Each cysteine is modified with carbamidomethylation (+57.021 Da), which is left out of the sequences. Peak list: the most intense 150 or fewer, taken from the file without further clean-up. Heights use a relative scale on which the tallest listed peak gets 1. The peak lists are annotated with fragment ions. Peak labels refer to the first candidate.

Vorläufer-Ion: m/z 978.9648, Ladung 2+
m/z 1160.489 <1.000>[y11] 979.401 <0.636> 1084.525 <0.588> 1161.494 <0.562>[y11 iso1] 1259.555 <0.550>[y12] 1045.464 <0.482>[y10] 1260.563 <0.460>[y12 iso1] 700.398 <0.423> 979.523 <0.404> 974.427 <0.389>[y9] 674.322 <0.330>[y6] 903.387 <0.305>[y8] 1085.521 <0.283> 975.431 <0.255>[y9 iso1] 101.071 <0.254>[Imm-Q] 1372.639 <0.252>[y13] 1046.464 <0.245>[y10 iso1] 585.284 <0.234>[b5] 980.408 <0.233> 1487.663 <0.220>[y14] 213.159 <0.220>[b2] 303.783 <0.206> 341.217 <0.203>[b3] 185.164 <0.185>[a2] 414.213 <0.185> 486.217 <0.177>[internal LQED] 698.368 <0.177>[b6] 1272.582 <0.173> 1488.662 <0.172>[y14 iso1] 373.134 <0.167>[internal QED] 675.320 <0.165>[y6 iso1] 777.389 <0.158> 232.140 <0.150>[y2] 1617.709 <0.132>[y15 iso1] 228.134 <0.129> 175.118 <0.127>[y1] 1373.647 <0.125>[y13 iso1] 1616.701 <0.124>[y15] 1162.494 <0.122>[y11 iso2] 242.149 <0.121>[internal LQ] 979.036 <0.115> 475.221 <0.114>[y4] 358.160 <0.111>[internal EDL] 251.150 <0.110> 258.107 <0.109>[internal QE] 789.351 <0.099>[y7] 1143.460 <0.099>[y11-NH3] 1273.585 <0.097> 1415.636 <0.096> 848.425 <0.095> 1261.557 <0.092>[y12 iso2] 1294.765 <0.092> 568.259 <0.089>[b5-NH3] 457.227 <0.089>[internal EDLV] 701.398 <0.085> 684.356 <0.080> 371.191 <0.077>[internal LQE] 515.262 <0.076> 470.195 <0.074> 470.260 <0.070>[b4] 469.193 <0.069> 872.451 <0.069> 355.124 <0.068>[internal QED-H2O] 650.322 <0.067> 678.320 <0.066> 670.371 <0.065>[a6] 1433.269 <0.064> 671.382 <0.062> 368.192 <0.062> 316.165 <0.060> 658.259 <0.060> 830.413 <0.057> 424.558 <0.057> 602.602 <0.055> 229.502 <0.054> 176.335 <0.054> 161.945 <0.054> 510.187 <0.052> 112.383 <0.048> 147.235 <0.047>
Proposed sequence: VLQEDLVDAANN(deam)AQNEGR
Conf.: fairly high, 95%
Not ruled out: none close
Elemental formula: C79H129N25O33 | Calculated mass: 1955.9185 Da | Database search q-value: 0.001 | Protein: Nesprin-1-like (LOC116308019, A0A6P8J3K3) | Protein positions: 3979-3996 | Observed mass: 1955.915 Da | Stretches of unproven order: V1-L2, A13-Q14, N15-E16

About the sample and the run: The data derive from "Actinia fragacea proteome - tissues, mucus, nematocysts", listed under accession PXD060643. Taxonomy: Actinia fragacea. The sample: material: nematocysts; extract: SDT buffer protein extract, trypsin digest. The sample was digested using trypsin. Instrument: Q Exactive HF.